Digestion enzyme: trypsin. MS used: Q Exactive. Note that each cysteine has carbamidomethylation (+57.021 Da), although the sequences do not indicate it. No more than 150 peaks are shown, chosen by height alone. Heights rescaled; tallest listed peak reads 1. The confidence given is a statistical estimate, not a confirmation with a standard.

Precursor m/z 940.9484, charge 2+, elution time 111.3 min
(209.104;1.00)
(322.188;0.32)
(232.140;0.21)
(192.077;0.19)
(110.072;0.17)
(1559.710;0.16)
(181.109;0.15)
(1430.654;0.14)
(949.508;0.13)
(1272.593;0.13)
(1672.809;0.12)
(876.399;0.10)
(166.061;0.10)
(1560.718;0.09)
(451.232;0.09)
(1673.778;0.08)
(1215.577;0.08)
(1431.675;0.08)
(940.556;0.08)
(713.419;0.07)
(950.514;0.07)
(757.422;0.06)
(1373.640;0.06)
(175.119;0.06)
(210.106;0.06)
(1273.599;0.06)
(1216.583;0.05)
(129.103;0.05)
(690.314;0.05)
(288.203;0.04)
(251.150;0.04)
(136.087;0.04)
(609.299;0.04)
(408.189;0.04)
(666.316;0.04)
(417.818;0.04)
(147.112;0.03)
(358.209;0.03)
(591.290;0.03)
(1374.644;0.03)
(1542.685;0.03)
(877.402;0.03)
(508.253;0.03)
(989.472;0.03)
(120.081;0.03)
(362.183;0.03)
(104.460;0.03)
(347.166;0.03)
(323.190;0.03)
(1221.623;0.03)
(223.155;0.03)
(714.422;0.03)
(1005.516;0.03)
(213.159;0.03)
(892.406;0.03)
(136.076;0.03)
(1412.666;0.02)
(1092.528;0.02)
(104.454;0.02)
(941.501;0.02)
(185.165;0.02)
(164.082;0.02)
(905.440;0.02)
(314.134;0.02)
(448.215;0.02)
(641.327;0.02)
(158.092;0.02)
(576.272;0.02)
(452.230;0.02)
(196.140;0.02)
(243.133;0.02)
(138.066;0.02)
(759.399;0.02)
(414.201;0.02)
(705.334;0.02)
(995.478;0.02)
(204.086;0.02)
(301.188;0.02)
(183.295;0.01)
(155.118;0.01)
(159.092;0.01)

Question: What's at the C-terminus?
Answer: Arginine, R.

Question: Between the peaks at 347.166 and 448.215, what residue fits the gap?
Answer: Observed difference: 101.049. Matching residue: threonine (T). Residue mass: 101.048.

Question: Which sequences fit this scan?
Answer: AHIEGTGPEIWNQTDGR
Confidence: 0.99
Could also be: none close

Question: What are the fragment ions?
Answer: 110.072 is immonium H, 158.092 is y1-NH3, 159.092 is immonium W, 175.119 is y1, 181.109 is a2, 209.104 is b2, 210.106 is b2 iso1, 223.155 is int(HI-CO), 232.140 is y2, 243.133 is int(IE), 251.150 is int(HI), 322.188 is b3, 323.190 is b3 iso1, 347.166 is y3, 448.215 is y4, 451.232 is b4, 508.253 is b5, 576.272 is y5, 591.290 is b6-H2O, 609.299 is b6, 666.316 is b7, 690.314 is y6, 876.399 is y7, 877.402 is y7 iso1, 892.406 is b9, 905.440 is y16 2+, 989.472 is y8, 1005.516 is b10, 1215.577 is y10, 1216.583 is y10 iso1, 1272.593 is y11, 1273.599 is y11 iso1, 1373.640 is y12, 1374.644 is y12 iso1, 1412.666 is y13-H2O, 1430.654 is y13, 1542.685 is y14-NH3, 1559.710 is y14, 1560.718 is y14 iso1, 1672.809 is y15

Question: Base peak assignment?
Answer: Ion b2 is the peak at m/z 209.104: the first 2 residues (AH), charge 1+.

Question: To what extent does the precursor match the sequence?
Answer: The deviation from the calculated m/z of 940.9479 is +0.5 ppm.

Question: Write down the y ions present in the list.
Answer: y1, y2, y3, y4, y5, y6, y7, y8, y10, y11, y12, y13, y14, y15 and y16.

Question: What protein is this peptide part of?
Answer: Cysteine synthase (cysM, A0ABR4RA02), residues 159 to 175.